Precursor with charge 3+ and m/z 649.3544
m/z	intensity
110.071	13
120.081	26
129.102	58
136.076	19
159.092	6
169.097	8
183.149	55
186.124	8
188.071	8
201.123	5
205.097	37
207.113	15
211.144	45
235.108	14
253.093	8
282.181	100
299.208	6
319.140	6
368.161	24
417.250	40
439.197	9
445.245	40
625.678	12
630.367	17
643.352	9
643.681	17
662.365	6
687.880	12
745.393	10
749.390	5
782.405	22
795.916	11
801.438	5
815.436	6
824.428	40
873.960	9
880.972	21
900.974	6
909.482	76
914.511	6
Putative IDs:
1. KGLGTDDNTLIRVMVSRA: 90%
Explained intensity: 42%
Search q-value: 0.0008
Source protein: Annexin A4 (ANXA4, P09525)
Species: Homo sapiens
Residues the ladder does not order: N8-R12, V13-A18
Fragment assignments:
169.097  b_2-NH3+
186.124  b_2+
282.181  b_3-NH3+
299.208  b_3+
630.367  y_11++
643.352  p-H2O+++
643.681  p-NH3+++
662.365  y_6+
687.880  y_12++
745.393  y_13++
749.390  b_14-NH3++
795.916  y_14++
801.438  y_7-NH3+
824.428  y_15++
880.972  y_16++
900.974  y_17-NH3++
909.482  y_17++

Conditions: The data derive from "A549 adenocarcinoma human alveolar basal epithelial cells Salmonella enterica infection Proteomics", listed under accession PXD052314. Species listed for the study: Escherichia coli and Homo sapiens. Experimental condition: strain: A549; material: cells. No protease was used to prepare these peptides. Fragmentation: HCD; instrument: Orbitrap Exploris 480.